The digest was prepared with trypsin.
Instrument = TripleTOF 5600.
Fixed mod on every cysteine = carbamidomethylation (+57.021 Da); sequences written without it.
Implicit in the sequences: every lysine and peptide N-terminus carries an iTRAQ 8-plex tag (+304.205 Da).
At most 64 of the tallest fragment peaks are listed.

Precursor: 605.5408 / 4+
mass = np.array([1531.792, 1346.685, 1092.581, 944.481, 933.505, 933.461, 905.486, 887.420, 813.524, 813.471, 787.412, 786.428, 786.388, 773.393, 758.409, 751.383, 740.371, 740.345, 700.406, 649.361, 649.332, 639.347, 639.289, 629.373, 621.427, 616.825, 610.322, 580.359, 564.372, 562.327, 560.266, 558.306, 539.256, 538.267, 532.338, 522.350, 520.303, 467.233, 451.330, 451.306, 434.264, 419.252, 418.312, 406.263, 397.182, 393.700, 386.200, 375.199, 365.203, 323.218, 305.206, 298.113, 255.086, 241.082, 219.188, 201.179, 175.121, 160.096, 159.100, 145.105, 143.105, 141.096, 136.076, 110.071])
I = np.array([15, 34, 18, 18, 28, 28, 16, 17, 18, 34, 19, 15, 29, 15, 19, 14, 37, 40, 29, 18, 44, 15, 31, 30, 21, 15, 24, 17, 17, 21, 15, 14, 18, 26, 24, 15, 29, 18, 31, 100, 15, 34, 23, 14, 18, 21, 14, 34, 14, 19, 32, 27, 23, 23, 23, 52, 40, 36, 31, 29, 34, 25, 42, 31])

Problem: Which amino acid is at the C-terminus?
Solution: R, arginine.

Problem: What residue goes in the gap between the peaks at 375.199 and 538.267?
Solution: Gap of 163.068 observed, consistent with residue mass 163.063 for tyrosine (Y).

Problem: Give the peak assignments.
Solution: {"imm Y": 136.08, "y6": 740.35, "y1": 175.12, "y3": 375.20, "b8": 1346.69, "imm H": 110.07, "b2": 520.30, "b5": 933.46, "y4": 538.27, "b4++": 393.70, "b5++": 467.23, "y7": 887.42, "b7++": 616.83, "b1": 406.26}

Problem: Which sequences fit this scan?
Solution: TNEHFWLNEGFTTYAER, probability 99%

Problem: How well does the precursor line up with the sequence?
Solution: Error -8.5 ppm vs. calculated m/z 605.5460.

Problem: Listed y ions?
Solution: y1, y3, y4, y6 and y7.

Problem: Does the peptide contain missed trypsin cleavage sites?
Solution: No.